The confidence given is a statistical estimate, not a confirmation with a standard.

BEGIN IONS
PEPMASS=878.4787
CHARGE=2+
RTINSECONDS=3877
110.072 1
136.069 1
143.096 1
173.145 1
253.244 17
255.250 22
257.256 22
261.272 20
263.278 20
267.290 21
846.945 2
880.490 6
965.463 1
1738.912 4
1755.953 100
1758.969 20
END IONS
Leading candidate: (tmtpro)-C(cam)PTSQQEGLK(tmtpro)
Chance of being right: 60%
Marked peaks: 1755.953 p

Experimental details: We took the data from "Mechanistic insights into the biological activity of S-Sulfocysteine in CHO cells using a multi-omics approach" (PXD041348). Organism: Cricetulus griseus. Experimental condition: run type: fraction series; strain: CHO-K1 GS; material: cells; extract: tryptic peptides, high pH reversed-phase fraction; fraction: fraction 3. The protease used was trypsin. The instrument was timsTOF Pro.